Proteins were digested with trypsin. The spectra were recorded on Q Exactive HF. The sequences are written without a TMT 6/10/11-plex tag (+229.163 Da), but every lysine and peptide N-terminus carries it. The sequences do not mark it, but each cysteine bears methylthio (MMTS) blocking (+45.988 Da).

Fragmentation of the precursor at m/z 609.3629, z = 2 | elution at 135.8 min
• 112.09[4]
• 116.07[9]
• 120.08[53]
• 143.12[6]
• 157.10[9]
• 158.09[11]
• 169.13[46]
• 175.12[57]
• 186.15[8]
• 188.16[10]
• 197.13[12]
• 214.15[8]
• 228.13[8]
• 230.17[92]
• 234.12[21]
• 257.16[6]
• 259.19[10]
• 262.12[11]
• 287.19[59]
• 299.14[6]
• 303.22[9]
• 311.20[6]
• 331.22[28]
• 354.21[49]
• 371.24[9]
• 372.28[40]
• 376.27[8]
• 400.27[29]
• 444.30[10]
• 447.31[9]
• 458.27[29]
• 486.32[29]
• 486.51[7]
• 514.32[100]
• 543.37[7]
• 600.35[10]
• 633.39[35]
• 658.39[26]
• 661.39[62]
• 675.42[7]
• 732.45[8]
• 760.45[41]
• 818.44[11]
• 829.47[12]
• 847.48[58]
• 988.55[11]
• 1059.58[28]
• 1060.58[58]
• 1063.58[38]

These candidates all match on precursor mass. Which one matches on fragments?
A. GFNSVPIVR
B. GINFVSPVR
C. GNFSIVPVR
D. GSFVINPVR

B, that is, GINFVSPVR.

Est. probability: 99%
Assigned peaks: 112.09 imm(R-NH3), 120.08 imm(F), 158.09 y1-NH3+, 169.13 int(PV-CO), 175.12 y1+, 197.13 int(PV), 228.13 int(IN), 230.17 whole tag, 234.12 int(NF-CO), 257.16 y2-NH3+, 259.19 a1+, 262.12 int(NF), 287.19 b1+, 354.21 y3-NH3+, 371.24 y3+, 372.28 a2+, 400.27 b2+, 458.27 y4+, 486.32 a3+, 514.32 b3+, 600.35 p-H2O++, 633.39 a4+, 661.39 b4+, 732.45 a5+, 760.45 b5+, 818.44 y7+, 829.47 b6-H2O+, 847.48 b6+